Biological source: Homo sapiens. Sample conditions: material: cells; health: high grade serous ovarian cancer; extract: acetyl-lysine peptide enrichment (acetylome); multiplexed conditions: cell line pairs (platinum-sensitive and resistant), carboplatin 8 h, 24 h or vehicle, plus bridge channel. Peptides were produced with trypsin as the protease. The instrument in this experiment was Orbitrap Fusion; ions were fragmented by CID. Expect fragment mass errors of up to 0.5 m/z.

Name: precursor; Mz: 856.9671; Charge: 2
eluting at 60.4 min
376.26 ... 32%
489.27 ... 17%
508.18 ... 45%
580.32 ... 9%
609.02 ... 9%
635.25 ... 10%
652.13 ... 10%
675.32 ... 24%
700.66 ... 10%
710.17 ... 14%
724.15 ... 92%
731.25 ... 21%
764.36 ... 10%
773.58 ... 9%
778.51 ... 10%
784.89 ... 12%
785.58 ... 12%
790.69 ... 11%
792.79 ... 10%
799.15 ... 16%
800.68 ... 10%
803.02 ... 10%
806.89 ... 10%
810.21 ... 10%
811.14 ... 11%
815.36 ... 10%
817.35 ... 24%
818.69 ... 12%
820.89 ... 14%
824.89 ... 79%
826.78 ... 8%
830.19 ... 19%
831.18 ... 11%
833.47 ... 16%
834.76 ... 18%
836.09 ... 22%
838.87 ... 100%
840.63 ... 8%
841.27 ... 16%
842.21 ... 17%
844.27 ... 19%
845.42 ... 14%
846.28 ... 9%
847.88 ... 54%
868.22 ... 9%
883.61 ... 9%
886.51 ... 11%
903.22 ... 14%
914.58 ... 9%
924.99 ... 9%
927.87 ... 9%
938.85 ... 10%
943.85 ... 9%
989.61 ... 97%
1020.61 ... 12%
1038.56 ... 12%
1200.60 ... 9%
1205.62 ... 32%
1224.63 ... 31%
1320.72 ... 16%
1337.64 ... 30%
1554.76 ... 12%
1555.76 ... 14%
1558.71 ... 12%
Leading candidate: (+229.16)-YDTDGSK(+42.01)WIK(+229.16) - secure, 99%
Modified residues: a TMT 6/10/11-plex tag on the N-terminus, acetylation on K7 and a TMT 6/10/11-plex tag on K10 | Molecular formula: C73[13C]8H123N15[15N]2O23 | Error: +0.6 ppm | Explained intensity: 39% | Cleavages seen: 7 of 9 | Taxon: Homo sapiens
Ions assigned:
376.26 → y(1)
489.27 → y(2)
508.18 → b(2)
675.32 → y(3)
724.15 → b(4)
847.88 → precursor-H2O²⁺
868.22 → b(6)
914.58 → y(5)-H2O
989.61 → y(6)
1038.56 → b(7)
1205.62 → y(8)
1224.63 → b(8)
1320.72 → y(9)
1337.64 → b(9)